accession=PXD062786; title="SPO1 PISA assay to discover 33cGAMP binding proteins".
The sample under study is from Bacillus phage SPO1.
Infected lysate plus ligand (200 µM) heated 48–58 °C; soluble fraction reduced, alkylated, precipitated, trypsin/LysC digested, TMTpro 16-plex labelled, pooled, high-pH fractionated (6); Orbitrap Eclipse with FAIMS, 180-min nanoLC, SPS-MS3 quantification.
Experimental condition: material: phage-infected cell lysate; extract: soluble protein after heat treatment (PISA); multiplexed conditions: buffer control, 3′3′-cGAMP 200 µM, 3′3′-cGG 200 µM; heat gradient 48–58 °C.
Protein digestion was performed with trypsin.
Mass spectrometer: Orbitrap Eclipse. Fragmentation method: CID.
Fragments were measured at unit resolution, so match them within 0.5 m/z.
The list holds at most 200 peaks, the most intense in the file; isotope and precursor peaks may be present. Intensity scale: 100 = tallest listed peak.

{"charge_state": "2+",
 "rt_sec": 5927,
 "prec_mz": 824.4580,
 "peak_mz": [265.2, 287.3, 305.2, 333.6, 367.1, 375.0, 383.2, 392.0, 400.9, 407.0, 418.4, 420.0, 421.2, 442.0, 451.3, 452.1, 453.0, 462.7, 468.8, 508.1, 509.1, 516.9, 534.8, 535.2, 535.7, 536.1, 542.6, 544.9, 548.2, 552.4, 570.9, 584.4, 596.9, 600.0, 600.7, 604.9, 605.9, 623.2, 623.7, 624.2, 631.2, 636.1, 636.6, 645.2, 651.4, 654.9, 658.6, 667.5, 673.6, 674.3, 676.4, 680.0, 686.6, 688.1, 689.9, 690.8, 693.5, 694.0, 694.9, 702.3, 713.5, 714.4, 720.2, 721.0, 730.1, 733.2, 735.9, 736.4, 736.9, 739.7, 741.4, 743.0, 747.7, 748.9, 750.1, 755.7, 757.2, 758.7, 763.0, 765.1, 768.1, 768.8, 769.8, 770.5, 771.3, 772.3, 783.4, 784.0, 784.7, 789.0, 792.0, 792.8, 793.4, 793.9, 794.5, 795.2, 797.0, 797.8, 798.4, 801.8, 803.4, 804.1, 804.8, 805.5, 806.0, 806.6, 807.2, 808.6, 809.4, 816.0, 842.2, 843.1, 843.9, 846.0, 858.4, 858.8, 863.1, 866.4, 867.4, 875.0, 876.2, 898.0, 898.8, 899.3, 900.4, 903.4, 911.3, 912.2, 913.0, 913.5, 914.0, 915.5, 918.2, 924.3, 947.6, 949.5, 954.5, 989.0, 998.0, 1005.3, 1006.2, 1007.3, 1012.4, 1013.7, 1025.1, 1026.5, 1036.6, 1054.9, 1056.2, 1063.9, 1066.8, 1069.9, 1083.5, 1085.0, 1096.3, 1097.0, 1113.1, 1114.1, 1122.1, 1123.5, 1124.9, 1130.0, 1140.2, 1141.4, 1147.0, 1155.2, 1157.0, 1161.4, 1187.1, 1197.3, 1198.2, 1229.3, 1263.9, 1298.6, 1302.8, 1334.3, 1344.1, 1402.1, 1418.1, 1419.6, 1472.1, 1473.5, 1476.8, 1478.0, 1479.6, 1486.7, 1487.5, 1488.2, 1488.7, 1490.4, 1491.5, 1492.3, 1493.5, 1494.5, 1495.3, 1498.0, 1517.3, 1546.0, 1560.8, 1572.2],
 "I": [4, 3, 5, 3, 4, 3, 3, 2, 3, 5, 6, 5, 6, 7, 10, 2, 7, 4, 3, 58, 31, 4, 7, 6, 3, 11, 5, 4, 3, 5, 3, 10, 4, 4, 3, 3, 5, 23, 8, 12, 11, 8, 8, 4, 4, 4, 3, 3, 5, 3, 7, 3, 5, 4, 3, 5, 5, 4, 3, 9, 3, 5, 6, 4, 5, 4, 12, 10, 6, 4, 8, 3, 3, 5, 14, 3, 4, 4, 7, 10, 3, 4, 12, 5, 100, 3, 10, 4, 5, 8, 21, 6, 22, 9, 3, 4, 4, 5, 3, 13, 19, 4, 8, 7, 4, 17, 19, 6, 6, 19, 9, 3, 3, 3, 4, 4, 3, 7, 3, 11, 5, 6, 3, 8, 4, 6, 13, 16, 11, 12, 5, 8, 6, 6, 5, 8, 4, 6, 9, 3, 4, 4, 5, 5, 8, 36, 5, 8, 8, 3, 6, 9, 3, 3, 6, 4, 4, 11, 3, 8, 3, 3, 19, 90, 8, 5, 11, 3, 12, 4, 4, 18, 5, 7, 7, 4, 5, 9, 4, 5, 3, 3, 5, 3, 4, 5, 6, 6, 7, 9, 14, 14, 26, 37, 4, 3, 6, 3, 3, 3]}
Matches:
1. (tmtpro)-DDTLYIN(deam)GK(tmtpro)	0.70
Measured neutral mass: 1646.901 Da
Fragment matches: 392.0 a1 | 420.0 b1 | 451.3 y1 | 452.1 y1 M+1 | 508.1 y2 | 623.2 y3 | 636.1 b3 | 736.4 y4 | 899.3 y5 | 900.4 y5 M+1 | 912.2 b5 | 913.0 b5 M+1 | 1012.4 y6 | 1140.2 b7